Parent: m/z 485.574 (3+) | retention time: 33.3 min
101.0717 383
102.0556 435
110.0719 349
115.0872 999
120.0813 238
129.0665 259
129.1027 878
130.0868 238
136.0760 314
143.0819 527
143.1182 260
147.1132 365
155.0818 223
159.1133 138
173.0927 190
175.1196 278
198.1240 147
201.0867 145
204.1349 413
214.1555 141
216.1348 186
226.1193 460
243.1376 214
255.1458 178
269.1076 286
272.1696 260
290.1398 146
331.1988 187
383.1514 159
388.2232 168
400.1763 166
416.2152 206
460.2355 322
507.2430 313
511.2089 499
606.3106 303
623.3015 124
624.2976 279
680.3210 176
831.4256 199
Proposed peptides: {"MHNQIPQVTSDGK": "high, 99%"}
Chemical formula: C60H99N19O21S
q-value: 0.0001
Neutral mass: 1453.700 Da
Stretches of unproven order: M1-H2, P6-Q7, T9-D11
Ion assignments:
129.1027: y1-H2O
511.2089: b4
204.1349: y2
101.0717: imm. Q
147.1132: y1
110.0719: imm. H
507.2430: y5
606.3106: y6
269.1076: b2
624.2976: b5
130.0868: y1-NH3
416.2152: y8^2+
831.4256: y8
383.1514: b3

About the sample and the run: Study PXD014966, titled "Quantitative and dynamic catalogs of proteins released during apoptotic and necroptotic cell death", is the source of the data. The sample under study is from Homo sapiens. Sample conditions: time: 7 h; method: label-free. Cleavage enzyme: trypsin. Fragmentation: HCD.